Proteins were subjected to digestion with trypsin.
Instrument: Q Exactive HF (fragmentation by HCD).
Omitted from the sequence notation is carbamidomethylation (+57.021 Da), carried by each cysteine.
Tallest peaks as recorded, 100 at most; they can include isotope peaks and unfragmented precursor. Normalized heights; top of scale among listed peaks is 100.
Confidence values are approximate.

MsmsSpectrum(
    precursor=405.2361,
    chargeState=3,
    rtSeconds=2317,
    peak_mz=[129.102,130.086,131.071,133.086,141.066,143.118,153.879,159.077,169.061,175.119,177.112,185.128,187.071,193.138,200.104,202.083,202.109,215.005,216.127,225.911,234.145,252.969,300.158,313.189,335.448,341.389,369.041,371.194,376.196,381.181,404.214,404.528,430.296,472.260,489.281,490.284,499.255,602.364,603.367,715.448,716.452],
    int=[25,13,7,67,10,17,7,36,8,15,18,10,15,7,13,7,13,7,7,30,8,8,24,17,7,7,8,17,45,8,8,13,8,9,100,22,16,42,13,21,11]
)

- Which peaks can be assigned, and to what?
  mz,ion
175.12,y1
376.20,y3
489.28,y4
602.36,y5
715.45,y6
187.07,b2
300.16,b3
371.19,b4
499.26,b5
169.06,b2-H2O
159.08,a2
185.13,int. AI
200.10,int. AQ
202.08,int. NS
313.19,int. IAQ
490.28,y4 13C
603.37,y5 13C
716.45,y6 13C

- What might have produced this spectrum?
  {"DAIAQILINSR": "99%"}

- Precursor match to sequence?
  The error is +3.2 ppm, given a calculated m/z of 405.2348.

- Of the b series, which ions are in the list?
  b2, b3, b4 and b5.

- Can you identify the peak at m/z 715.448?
  m/z 715.448 is identified as y6, representing the last 6 residues (ILINSR), charge 1+.

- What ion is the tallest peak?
  At m/z 489.281 the ion is y4, which denotes the last 4 residues (INSR), charge 1+.